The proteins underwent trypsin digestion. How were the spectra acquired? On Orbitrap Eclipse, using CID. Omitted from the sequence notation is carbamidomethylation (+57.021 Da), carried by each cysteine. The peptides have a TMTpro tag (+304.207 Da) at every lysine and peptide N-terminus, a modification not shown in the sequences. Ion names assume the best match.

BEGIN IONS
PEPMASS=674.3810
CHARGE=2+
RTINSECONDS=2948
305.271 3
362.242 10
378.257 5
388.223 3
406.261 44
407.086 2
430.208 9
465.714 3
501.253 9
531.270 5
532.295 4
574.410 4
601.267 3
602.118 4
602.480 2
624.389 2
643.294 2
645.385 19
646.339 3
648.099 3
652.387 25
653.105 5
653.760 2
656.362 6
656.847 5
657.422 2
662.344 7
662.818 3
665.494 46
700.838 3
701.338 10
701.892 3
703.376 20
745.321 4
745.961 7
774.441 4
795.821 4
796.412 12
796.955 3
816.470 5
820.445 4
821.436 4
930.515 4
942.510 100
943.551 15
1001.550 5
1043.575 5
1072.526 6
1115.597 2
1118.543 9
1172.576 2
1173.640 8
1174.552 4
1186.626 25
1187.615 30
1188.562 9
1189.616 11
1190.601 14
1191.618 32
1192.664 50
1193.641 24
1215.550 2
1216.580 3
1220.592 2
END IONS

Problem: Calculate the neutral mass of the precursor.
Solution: Neutral mass = 2 × (m/z − 1.00728) = 1346.747 Da.

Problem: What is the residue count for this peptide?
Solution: Peptide length = 10 residues.

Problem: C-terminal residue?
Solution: Arginine, symbol R.

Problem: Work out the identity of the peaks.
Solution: 378.257 -> a1, 406.261 -> b1, 532.295 -> y5, 645.385 -> y6, 703.376 -> b4, 774.441 -> y7, 816.470 -> b5, 930.515 -> b6, 942.510 -> y9, 1001.550 -> b7, 1173.640 -> b9

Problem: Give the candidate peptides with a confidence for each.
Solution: TPAELNAATR - 99%

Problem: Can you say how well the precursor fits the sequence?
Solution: The mass error is -0.3 ppm, as the calculated m/z is 674.3812.

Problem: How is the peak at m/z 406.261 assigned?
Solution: m/z 406.261, ion b1, the first residue (T), charge 1+.

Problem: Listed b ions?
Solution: b1, b4, b5, b6, b7 and b9.

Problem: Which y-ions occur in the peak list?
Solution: y5, y6, y7 and y9.